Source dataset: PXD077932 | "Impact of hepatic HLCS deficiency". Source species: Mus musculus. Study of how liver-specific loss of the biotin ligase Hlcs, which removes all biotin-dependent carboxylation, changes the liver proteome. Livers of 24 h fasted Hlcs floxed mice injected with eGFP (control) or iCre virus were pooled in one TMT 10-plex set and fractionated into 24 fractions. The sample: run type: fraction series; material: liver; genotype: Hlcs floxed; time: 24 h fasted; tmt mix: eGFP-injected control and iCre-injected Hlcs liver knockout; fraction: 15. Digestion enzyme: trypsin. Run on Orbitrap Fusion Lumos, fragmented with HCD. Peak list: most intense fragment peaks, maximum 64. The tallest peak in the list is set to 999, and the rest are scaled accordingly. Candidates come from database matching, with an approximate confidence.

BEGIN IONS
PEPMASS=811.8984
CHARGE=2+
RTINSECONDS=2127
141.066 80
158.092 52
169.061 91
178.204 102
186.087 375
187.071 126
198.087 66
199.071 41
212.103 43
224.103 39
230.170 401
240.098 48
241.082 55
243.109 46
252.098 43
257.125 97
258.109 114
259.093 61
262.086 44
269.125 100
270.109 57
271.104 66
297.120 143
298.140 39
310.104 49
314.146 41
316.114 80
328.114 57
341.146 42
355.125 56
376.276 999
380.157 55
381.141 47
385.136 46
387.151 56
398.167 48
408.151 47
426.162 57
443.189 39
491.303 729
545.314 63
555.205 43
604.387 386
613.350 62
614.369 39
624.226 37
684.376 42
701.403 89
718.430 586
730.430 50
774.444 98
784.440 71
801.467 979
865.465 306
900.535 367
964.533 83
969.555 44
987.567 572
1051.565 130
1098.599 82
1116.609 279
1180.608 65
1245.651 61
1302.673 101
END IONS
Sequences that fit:
1. ANAGEESVM(+15.99)NLDK(+229.16) (firm)
Monoisotopic mass: 1621.7820 Da; Backbone bonds with an ion: 11 of 12; Source protein: Succinate dehydrogenase [ubiquinone] flavoprotein subunit, mitochondrial (Sdha, Q8K2B3); Protein positions: 486-498; Measured neutral mass: 1621.782 Da
Peak annotations:
376.276,y1 +K(+229.16)
491.303,y2 +D
604.387,y3 +L
718.430,y4 +N
865.465,y5 +M(+15.99)
964.533,y6 +V
1051.565,y7 +S
1180.608,y8 +E
186.087,b2 +AN
257.125,b3 +A
314.146,b4 +G
443.189,b5 +E
701.403,y4-NH3
801.467,y5-CH4SO
900.535,y6-CH4SO
987.567,y7-CH4SO
1116.609,y8-CH4SO
1245.651,y9-CH4SO
1302.673,y10-CH4SO
169.061,b2-NH3
240.098,b3-NH3
297.120,b4-NH3
426.162,b5-NH3
555.205,b6-NH3
158.092,a2
187.071,int. GE
241.082,int. EE-H2O
243.109,int. NAG
258.109,int. AGE
259.093,int. EE
262.086,int. M(+15.99)N
316.114,int. GEE
387.151,int. AGEE
230.170,cleaved tag